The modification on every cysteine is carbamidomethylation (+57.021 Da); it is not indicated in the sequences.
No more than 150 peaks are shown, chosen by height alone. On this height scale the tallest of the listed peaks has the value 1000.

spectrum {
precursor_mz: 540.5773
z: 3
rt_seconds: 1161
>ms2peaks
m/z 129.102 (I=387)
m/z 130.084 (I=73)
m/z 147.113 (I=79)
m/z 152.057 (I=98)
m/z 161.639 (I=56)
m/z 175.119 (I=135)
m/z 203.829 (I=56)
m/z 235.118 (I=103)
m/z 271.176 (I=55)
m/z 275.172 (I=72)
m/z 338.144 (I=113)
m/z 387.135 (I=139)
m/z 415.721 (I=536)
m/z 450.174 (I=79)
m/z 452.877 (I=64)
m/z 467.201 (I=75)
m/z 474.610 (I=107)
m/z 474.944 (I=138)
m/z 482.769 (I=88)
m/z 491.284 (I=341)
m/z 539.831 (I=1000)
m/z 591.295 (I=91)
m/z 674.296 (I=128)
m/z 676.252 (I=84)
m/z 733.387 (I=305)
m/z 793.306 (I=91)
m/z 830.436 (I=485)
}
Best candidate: HQS[+79.9663]DKNPGSSNLQK
Confidence in the match: 0.90
Lower-ranked matches: none
Monoisotopic mass: 1618.7101 Da
Mass error: +0.0 ppm
Cleavages seen: 5 of 13
Species: Homo sapiens
Residues the ladder does not order: H1-K5, G8-L12
What each peak is:
  129.102 y1-H2O
  130.084 y1-NH3
  147.113 y1
  275.172 y2
  387.135 b6-NH3++
  415.721 y8++
  450.174 b4-H3PO4
  676.252 b5
  733.387 y7
  830.436 y8

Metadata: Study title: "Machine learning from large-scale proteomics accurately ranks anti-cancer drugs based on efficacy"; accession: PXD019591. This one is from Homo sapiens. Sample conditions: material: cancer cell line. The proteins were cleaved with trypsin. Data were collected on Q Exactive Plus.